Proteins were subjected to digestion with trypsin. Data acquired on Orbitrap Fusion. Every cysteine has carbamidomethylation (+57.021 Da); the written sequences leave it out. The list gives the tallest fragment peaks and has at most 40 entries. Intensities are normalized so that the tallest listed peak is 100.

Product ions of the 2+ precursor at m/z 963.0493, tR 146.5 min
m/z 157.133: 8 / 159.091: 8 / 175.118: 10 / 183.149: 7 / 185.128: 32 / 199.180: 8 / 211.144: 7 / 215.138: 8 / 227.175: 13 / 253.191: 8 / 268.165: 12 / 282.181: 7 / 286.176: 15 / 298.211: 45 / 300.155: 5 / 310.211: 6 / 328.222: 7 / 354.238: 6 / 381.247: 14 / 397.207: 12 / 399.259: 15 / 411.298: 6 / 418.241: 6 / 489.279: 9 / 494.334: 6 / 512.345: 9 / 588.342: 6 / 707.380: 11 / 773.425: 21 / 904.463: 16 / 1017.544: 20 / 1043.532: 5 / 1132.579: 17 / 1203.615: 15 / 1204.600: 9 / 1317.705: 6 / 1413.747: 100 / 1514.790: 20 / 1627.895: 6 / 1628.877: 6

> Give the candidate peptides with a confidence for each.
ALLLTPLADLMGQVAATAR - 99%

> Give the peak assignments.
* 175.118 = y1
* 418.241 = y4
* 489.279 = y5
* 588.342 = y6
* 773.425 = y8
* 904.463 = y9
* 1017.544 = y10
* 1132.579 = y11
* 1203.615 = y12
* 1413.747 = y14
* 707.380 = y14^2
* 1514.790 = y15
* 1627.895 = y16
* 185.128 = b2
* 298.211 = b3
* 411.298 = b4
* 512.345 = b5
* 494.334 = b5-H2O
* 157.133 = a2
* 183.149 = internal PL-CO
* 199.180 = internal LL-CO
* 211.144 = internal PL
* 215.138 = internal LT
* 227.175 = internal LL
* 282.181 = internal PLA
* 300.155 = internal LAD
* 310.211 = internal LLT-H2O
* 328.222 = internal LLT
* 397.207 = internal PLAD

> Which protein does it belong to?
Recombination protein RecR (recR, Q5LMJ4, Ruegeria pomeroyi), residues 38 to 56.